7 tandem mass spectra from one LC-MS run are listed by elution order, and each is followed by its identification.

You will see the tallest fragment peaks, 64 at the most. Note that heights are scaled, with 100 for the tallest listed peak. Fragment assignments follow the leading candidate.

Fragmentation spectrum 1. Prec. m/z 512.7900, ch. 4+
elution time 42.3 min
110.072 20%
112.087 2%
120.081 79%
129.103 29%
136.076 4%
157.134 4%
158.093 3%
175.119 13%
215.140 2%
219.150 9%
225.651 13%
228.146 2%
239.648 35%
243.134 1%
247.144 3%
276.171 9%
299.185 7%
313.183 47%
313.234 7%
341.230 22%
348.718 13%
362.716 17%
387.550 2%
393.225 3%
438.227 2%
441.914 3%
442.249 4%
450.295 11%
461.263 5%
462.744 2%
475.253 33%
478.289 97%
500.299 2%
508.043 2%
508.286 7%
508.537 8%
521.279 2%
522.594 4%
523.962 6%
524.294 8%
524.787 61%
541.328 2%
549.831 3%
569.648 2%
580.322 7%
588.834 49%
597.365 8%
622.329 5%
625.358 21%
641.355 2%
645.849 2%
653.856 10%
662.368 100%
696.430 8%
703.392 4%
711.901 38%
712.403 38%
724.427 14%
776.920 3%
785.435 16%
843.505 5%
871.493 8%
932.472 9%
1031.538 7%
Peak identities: {"175.119": "y1 +R", "622.329": "y5", "524.787": "y9++", "588.834": "y10++ +K", "662.368": "y11++ +F", "441.914": "y11+++", "711.901": "y12++ +V", "785.435": "y13++ +F", "523.962": "y13+++", "569.648": "y14+++ +H", "228.146": "b2 +RA", "341.230": "b3 +L", "478.289": "b4 +H", "239.648": "b4++", "625.358": "b5 +F", "313.183": "b5++", "724.427": "b6 +V", "362.716": "b6++", "871.493": "b7 +F", "500.299": "b8++ +K", "549.831": "b9++ +V", "158.093": "y1-NH3", "438.227": "y7-NH3++", "932.472": "y8-NH3", "1031.538": "y9-NH3", "580.322": "y10-NH3++", "653.856": "y11-NH3++", "703.392": "y12-NH3++", "776.920": "y13-NH3++", "461.263": "b4-NH3", "313.234": "a3", "450.295": "a4", "597.365": "a5", "696.430": "a6", "843.505": "a7", "508.043": "precursor-H2O++++", "508.286": "precursor-NH3++++", "219.150": "internal-FV-CO", "247.144": "internal-FV", "276.171": "internal-FK", "110.072": "imm H", "112.087": "imm R-NH3", "120.081": "imm F", "442.249": "y11+++ M+1", "508.537": "precursor-NH3++++ M+1", "524.294": "y13+++ M+1", "712.403": "y12++ M+1"}
Call: RALHFVFKVGNRFQTAR as its M+1 isotope, strong
Mods: none
Cleavages seen: 10 of 16
Protein: Glyoxalase domain-containing protein 4 (GLOD4, Q9HC38)
Position in protein: 5-21
Neutral mass: 2047.131 Da (M+1 peak)
Order taken from the database: R1-A2, G10-R12, F13-A16

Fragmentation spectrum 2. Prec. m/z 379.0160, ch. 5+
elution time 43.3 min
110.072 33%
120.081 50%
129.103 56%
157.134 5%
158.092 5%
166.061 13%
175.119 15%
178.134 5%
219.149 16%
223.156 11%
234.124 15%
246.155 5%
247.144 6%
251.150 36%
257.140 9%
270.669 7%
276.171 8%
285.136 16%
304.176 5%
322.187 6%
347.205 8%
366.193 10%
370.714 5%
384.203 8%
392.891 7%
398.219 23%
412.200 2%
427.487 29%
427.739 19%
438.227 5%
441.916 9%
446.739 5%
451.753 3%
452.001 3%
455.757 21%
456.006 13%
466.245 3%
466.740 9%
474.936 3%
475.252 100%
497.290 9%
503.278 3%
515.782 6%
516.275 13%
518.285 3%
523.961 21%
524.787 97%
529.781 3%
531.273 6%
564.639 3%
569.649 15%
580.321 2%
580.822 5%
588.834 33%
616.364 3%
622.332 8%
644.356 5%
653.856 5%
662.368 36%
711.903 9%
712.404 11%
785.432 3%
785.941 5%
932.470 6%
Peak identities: {"175.119": "y1 +R", "246.155": "y2 +A", "347.205": "y3 +T", "622.332": "y5 +FQ", "446.739": "y7++ +NR", "475.252": "y8++ +G", "524.787": "y9++ +V", "588.834": "y10++ +K", "392.891": "y10+++", "662.368": "y11++ +F", "441.916": "y11+++", "711.903": "y12++ +V", "474.936": "y12+++", "785.432": "y13++ +F", "523.961": "y13+++", "569.649": "y14+++ +H", "322.187": "b3 +ALH", "158.092": "y1-NH3", "438.227": "y7-NH3++", "932.470": "y8-NH3", "466.245": "y8-H2O++", "466.740": "y8-NH3++", "515.782": "y9-H2O++", "516.275": "y9-NH3++", "580.321": "y10-NH3++", "653.856": "y11-NH3++", "304.176": "b3-H2O", "157.134": "a2", "219.149": "internal-FV-CO", "223.156": "internal-LH-CO", "247.144": "internal-FV", "251.150": "internal-LH", "257.140": "internal-HF-CO", "276.171": "internal-FK", "285.136": "internal-HF", "384.203": "internal-HFV", "398.219": "internal-LHF", "497.290": "internal-LHFV", "531.273": "internal-HFVF", "110.072": "imm H", "120.081": "imm F", "712.404": "y12++ M+1", "785.941": "y13++ M+1"}
Call: ALHFVFKVGNRFQTAR, very strong
Mods: none
Mass error: +3.1 ppm
Cleavages seen: 12 of 15
Protein: Glyoxalase domain-containing protein 4 (GLOD4, Q9HC38)
Position in protein: 6-21
Neutral mass: 1890.044 Da
Order taken from the database: A1-L2, N10-R11, F12-Q13

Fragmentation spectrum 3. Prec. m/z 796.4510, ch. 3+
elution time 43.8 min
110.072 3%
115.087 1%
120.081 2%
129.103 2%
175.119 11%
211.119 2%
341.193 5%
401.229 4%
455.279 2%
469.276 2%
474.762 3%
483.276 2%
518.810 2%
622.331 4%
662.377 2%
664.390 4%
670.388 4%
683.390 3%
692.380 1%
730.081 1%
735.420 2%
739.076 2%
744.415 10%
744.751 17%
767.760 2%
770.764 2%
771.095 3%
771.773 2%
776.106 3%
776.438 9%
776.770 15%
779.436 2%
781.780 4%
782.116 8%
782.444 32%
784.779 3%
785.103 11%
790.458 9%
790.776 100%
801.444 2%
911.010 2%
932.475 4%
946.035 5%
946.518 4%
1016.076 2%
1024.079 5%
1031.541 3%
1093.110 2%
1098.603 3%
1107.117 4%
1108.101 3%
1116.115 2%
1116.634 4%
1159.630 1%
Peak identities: {"175.119": "y1 +R", "622.331": "y5", "946.035": "y16++", "1024.079": "y17++ +R", "341.193": "b3 +[Acetyl]-AAR", "483.276": "b8++", "670.388": "b11++ +VFK", "1107.117": "b19++", "932.475": "y8-NH3", "1031.541": "y9-NH3", "1159.630": "y10-NH3", "776.438": "y13-H2O++", "664.390": "b6-NH3", "801.444": "b7-NH3", "401.229": "b7-NH3++", "474.762": "b8-NH3++", "1098.603": "b19-NH3++", "790.776": "precursor-NH3+++", "110.072": "imm H", "120.081": "imm F"}
Call: [Acetyl]-AARRALHFVFKVGNRFQTAR, strong
Mods: acetylation on the N-terminus
Mass error: +2.7 ppm
Cleavages seen: 6 of 19
Protein: Glyoxalase domain-containing protein 4 (GLOD4, Q9HC38)
Position in protein: 2-21
Neutral mass: 2386.331 Da
Order taken from the database: A1-R3, A5-F8, V9-K11, V12-R15, F16-A19

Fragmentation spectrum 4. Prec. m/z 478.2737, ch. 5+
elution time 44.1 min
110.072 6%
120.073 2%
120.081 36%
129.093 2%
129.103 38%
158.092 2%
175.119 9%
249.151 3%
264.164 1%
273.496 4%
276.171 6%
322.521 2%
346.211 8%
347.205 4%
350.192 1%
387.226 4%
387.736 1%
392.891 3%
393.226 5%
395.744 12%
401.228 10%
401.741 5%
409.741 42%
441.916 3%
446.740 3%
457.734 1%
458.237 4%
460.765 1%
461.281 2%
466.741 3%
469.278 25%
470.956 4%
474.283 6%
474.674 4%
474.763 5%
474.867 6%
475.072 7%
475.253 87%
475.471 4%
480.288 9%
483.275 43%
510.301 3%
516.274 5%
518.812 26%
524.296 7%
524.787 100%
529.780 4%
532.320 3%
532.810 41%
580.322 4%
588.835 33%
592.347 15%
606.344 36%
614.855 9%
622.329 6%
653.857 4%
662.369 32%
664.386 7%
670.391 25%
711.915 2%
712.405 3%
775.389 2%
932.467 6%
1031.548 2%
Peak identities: {"175.119": "y1 +R", "347.205": "y3 +TA", "622.329": "y5 +FQ", "446.740": "y7++ +NR", "524.787": "y9++ +VG", "350.192": "y9+++", "588.835": "y10++ +K", "392.891": "y10+++", "662.369": "y11++ +F", "441.916": "y11+++", "249.151": "b4++", "409.741": "b7++ +ALH", "273.496": "b7+++", "483.275": "b8++ +F", "322.521": "b8+++", "532.810": "b9++ +V", "606.344": "b10++ +F", "670.391": "b11++ +K", "480.288": "b12+++ +V", "158.092": "y1-NH3", "458.237": "y4-NH3", "932.467": "y8-NH3", "466.741": "y8-NH3++", "1031.548": "y9-NH3", "516.274": "y9-NH3++", "580.322": "y10-NH3++", "653.857": "y11-NH3++", "664.386": "b6-NH3", "401.228": "b7-NH3++", "474.763": "b8-NH3++", "524.296": "b9-NH3++", "474.674": "precursor-H2O^5", "474.867": "precursor-NH3^5", "276.171": "internal-FK", "110.072": "imm H", "120.081": "imm F", "475.072": "precursor-NH3^5 M+1"}
Call: [Acetyl]-AARRALHFVFKVGNRFQTAR, very strong
Mods: acetylation on the N-terminus
Mass error: +3.1 ppm
Cleavages seen: 11 of 19
Protein: Glyoxalase domain-containing protein 4 (GLOD4, Q9HC38)
Position in protein: 2-21
Neutral mass: 2386.332 Da
Order taken from the database: A1-R4, A5-H7, N14-R15, F16-Q17, T18-A19

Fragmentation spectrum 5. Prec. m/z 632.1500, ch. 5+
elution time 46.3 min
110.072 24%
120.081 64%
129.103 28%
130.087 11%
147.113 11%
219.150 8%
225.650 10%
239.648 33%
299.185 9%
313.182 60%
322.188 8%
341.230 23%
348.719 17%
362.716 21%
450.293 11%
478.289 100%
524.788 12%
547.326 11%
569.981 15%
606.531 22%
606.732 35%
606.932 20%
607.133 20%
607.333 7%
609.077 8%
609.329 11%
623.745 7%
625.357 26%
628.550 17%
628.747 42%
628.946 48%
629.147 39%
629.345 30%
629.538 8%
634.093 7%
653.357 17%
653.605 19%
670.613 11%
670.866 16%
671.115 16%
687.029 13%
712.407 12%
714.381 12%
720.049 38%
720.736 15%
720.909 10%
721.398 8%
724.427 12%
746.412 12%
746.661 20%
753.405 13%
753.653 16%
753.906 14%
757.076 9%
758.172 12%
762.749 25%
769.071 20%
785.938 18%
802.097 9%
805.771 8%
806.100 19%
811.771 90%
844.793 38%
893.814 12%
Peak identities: {"147.113": "y1 +K", "547.326": "y5", "687.029": "y17+++", "720.049": "y18+++ +V", "762.749": "y19+++ +K", "811.771": "y20+++ +F", "844.793": "y21+++ +V", "893.814": "y22+++ +F", "341.230": "b3 +RAL", "478.289": "b4 +H", "239.648": "b4++", "625.357": "b5 +F", "313.182": "b5++", "724.427": "b6 +V", "362.716": "b6++", "129.103": "y1-H2O", "130.087": "y1-NH3", "450.293": "a4", "628.550": "precursor-H2O^5", "628.747": "precursor-NH3^5", "322.188": "internal-ALH", "110.072": "imm H", "120.081": "imm F", "628.946": "precursor-NH3^5 M+1", "629.147": "precursor-NH3^5 M+2", "629.345": "precursor-NH3^5 M+3"}
Call: RALHFVFKVGNRFQTARFYRDVLGMK, strong
Mods: none
Mass error: +1.8 ppm
Cleavages seen: 9 of 25
Protein: Glyoxalase domain-containing protein 4 (GLOD4, Q9HC38)
Position in protein: 5-30
Neutral mass: 3155.714 Da
Order taken from the database: R1-L3, G10-D21, V22-M25

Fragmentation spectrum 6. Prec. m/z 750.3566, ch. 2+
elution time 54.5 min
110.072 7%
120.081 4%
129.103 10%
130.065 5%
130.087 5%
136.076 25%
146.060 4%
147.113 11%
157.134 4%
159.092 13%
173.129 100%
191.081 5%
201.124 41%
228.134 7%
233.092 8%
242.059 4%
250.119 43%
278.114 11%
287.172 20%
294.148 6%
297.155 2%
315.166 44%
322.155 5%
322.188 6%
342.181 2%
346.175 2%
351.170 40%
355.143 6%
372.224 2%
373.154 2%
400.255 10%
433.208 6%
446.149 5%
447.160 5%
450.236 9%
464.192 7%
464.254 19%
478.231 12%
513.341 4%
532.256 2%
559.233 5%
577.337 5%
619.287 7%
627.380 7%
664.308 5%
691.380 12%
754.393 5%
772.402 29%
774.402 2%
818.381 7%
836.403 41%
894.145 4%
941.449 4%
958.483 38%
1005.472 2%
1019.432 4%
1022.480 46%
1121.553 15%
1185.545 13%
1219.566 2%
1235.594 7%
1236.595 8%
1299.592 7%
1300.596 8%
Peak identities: {"147.113": "y1 +K", "836.403": "y7", "1022.480": "y8 +W", "1185.545": "y9 +Y", "1299.592": "y10 +N", "201.124": "b2 +SL", "315.166": "b3 +N", "478.231": "b4 +Y", "664.308": "b5 +W", "129.103": "y1-H2O", "130.087": "y1-NH3", "297.155": "b3-H2O", "173.129": "a2", "287.172": "a3", "450.236": "a4", "228.134": "internal-LN", "250.119": "internal-NY-CO", "278.114": "internal-NY", "464.192": "internal-NYW", "136.076": "imm Y", "159.092": "imm W", "1300.596": "y10 M+1"}
Call: SLNYWC[Carbamidomethyl]N[Deamidated]LLGMK, strong
Mods: carbamidomethylation on C6 and deamidation on N7
Mass error: +2.5 ppm
Cleavages seen: 5 of 11
Protein: Glyoxalase domain-containing protein 4 (GLOD4, Q9HC38)
Position in protein: 166-177
Neutral mass: 1498.699 Da
Order taken from the database: S1-L2, C6-M11

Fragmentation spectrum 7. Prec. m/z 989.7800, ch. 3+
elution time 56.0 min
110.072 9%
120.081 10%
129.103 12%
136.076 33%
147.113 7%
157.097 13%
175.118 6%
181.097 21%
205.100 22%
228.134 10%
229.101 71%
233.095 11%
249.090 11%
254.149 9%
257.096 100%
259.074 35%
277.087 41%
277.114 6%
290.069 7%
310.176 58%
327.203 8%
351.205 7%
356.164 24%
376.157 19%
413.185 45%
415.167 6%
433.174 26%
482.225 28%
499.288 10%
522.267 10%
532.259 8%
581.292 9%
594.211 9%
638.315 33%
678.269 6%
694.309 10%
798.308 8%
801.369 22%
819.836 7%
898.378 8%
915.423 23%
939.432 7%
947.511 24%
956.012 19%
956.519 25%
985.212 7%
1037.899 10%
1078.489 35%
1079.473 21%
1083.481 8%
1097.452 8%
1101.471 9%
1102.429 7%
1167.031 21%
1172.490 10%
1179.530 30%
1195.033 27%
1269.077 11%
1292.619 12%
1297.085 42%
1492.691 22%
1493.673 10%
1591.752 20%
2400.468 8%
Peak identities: {"147.113": "y1 +K", "310.176": "y2 +Y", "482.225": "y4 +GD", "581.292": "y5 +V", "638.315": "y6 +G", "801.369": "y7 +Y", "915.423": "y8 +N", "1078.489": "y9 +Y", "1179.530": "y10 +T", "1292.619": "y11 +L", "1492.691": "y13 +AE", "1591.752": "y14 +V", "1195.033": "y21++", "1297.085": "y23++ +GF", "129.103": "y1-H2O", "110.072": "imm H", "120.081": "imm F", "136.076": "imm Y"}
Call: [Carbamyl]-TMVGFGPEDDHFVAELTYNYGVGDYK, very strong
Mods: carbamylation on the N-terminus
Mass error: +3.8 ppm
Cleavages seen: 14 of 25
Protein: Glyoxalase domain-containing protein 4 (GLOD4, Q9HC38)
Position in protein: 71-96
Neutral mass: 2966.318 Da
Order taken from the database: T1-V3, G4-F5, G6-F12, A14-E15, G23-D24

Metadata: Derived from Homo sapiens. Digest: trypsin. For these spectra the fragmentation method was HCD.